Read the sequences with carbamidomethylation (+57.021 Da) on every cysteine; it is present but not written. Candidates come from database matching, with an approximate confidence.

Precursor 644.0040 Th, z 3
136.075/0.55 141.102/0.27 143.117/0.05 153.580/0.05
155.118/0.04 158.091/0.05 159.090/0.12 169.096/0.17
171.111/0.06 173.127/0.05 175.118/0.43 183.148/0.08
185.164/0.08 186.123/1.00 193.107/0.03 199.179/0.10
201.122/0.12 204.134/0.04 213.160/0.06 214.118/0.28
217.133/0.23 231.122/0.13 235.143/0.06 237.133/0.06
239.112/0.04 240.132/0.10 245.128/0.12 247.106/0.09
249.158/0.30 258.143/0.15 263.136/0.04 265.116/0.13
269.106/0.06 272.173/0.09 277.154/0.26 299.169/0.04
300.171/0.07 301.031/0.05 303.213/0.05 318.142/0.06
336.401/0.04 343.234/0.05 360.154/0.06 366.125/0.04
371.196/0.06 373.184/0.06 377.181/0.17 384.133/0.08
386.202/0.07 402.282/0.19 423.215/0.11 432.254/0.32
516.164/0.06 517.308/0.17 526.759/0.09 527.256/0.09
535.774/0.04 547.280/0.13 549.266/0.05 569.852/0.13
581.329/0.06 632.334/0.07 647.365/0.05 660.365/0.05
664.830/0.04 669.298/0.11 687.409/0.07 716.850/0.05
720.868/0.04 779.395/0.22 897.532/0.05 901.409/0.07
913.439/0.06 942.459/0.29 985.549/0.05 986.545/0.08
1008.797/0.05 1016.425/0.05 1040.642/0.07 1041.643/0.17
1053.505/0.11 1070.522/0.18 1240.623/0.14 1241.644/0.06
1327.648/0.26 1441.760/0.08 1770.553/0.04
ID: NVYLISGLQYFDDVKR (99%)
PTMs: none
Monoisotopic mass: 1928.9996 Da
Share of listed intensity explained: 56%
Cleavages seen: 13 of 15
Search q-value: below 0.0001
Source protein: Uncharacterized protein (NITMOv2_1154, A0A0K2G9G9)
Residues: 228-243
Protein's organism: Nitrospira moscoviensis
Order not shown by the fragments: N1-V2, G7-L8
Marked peaks: 136.075 (imm Y), 143.117 (int(GL-CO)), 158.091 (y1-NH3), 171.111 (int(GL)), 173.127 (int(IS-CO)), 175.118 (y1), 186.123 (a2), 201.122 (int(IS)), 214.118 (b2), 235.143 (int(VY-CO)), 240.132 (int(ISG-H2O)), 249.158 (int(YL-CO)), 258.143 (int(ISG)), 263.136 (int(VY)), 277.154 (int(YL)), 299.169 (int(GLQ)), 303.213 (y2), 360.154 (b3-NH3), 377.181 (b3), 386.202 (int(SGLQ)), 402.282 (y3), 517.308 (y4), 526.759 (y8-H2O²⁺), 527.256 (y8-NH3²⁺), 535.774 (y8²⁺), 632.334 (y5), 720.868 (y12²⁺), 779.395 (y6), 942.459 (y7), 1053.505 (y8-NH3), 1070.522 (y8), 1240.623 (y10), 1327.648 (y11)

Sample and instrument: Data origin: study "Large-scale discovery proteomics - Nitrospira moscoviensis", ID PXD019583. The sample comes from Nitrospira moscoviensis. Recorded for this sample: run type: fraction series; strain: M-1; genome: NZ_CP011801.1; material: cells; medium: NOB mineral salts medium with nitrite; setting: membrane bioreactor, steady state; extract: soluble protein fraction, high pH reversed-phase fractionated; fraction: high pH fraction 8. enzyme=trypsin. These spectra were measured on Q Exactive.